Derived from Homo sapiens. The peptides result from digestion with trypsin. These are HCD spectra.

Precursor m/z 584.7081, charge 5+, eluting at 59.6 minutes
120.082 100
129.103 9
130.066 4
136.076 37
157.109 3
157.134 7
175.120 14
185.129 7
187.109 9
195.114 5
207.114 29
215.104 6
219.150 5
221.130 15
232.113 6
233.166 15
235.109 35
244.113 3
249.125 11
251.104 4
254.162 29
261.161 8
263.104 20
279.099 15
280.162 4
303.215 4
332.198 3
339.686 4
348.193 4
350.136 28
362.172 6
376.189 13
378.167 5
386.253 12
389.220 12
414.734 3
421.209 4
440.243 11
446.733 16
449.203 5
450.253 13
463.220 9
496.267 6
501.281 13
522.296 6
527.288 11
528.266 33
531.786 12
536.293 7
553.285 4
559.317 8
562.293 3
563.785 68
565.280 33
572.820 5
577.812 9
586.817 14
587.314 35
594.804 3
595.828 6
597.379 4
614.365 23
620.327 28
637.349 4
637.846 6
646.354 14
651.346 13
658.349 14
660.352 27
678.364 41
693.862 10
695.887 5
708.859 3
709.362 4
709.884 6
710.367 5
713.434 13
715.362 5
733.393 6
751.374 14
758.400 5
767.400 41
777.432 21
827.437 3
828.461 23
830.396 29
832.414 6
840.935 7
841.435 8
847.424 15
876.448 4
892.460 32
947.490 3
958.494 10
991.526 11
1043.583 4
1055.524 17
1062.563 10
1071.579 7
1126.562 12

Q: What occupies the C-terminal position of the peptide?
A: Arginine, symbol R.

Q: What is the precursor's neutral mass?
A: By the relation M = (m/z − 1.00728) × 5, M is 2918.504 Da.

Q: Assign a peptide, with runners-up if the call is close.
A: RPWFAGDKITFVDFLAYDVLDM[+15.9949]KR (0.99)

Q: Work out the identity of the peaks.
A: 120.082 = immonium F; 136.076 = immonium Y; 157.109 = y1-H2O+; 157.134 = int(LA-CO); 175.120 = y1+; 185.129 = int(LA); 187.109 = int(VD-CO); 207.114 = int(AY-CO); 215.104 = int(VD); 221.130 = int(TF-CO); 233.166 = int(FL-CO); 235.109 = int(AY); 249.125 = int(TF); 251.104 = int(YD-CO); 254.162 = b2+; 261.161 = int(FL); 263.104 = int(DF); 279.099 = int(YD); 303.215 = y2+; 332.198 = int(FLA); 339.686 = y5++; 348.193 = int(TFV); 350.136 = int(AYD); 362.172 = int(FVD); 376.189 = y9+++; 378.167 = int(YDV); 386.253 = y3-CH4SO+; 389.220 = y6++; 414.734 = y7-CH4SO++; 440.243 = b3+; 446.733 = y7++; 449.203 = int(AYDV); 450.253 = y3+; 463.220 = int(TFVD); 496.267 = y8-CH4SO++; 501.281 = y4-CH4SO+; 527.288 = b9-H2O++; 528.266 = y8++; 531.786 = y9-CH4SO++; 536.293 = b9++; 559.317 = a4+; 563.785 = y9++; 565.280 = y4+; 577.812 = b10-H2O++; 586.817 = b10++; 587.314 = b4+; 614.365 = y5-CH4SO+; 620.327 = y10++; 651.346 = b11-H2O++; 658.349 = b5+; 660.352 = b11++; 678.364 = y5+; 693.862 = y11++; 709.884 = b12++; 713.434 = y6-CH4SO+; 751.374 = y12++; 758.400 = b13-H2O++; 767.400 = b13++; 777.432 = y6+; 828.461 = y7-CH4SO+; 830.396 = b7+; 832.414 = b14-NH3++; 840.935 = b14++; 841.435 = b14++ M+1; 892.460 = y7+; 958.494 = b8+; 991.526 = y8-CH4SO+; 1043.583 = a9+; 1055.524 = y8+; 1062.563 = y9-CH4SO+; 1071.579 = b9+; 1126.562 = y9+

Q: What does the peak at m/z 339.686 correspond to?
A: The peak at m/z 339.686 is y5++: the last 5 residues (LDMKR), charge 2+.

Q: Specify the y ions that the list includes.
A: y1, y2, y3, y4, y5, y6, y7, y8, y9, y10, y11 and y12.